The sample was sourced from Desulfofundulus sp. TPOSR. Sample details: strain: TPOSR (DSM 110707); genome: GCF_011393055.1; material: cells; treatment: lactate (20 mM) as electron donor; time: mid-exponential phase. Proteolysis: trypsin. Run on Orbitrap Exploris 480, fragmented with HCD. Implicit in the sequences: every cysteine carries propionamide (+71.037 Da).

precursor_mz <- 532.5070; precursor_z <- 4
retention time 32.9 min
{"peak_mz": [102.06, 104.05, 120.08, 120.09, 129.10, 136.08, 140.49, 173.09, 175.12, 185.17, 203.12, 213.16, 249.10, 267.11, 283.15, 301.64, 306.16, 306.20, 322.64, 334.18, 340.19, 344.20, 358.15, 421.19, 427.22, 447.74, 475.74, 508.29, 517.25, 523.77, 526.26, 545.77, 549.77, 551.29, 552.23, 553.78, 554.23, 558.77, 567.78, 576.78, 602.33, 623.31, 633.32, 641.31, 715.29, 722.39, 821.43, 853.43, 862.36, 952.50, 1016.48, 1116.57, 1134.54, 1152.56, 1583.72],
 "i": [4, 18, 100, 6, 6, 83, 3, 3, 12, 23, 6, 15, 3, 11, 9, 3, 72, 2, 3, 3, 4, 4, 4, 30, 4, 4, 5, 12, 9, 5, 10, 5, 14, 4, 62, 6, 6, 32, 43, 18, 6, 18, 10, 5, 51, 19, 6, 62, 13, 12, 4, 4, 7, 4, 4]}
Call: EHSKEPLETTIFYMDMR
Match confidence: very strong
Competing matches: -
Share of listed intensity explained: 65%; Cleavages seen: 11 of 16; Measured neutral mass: 2125.999 Da; Stretches of unproven order: E1-H2, S3-L7
Assigned peaks:
- 102.06: a1
- 104.05: imm. M
- 120.08: imm. F
- 136.08: imm. Y
- 175.12: y1
- 249.10: b2-H2O
- 267.11: b2
- 306.16: y2
- 340.19: int. EPL
- 358.15: y5++
- 421.19: y3
- 475.74: b8++
- 517.25: b9-H2O++
- 526.26: b9++
- 552.23: y4
- 567.78: b10-H2O++
- 576.78: b10++
- 633.32: b11++
- 715.29: y5
- 821.43: b7
- 862.36: y6
- 1134.54: b10-H2O
- 1152.56: b10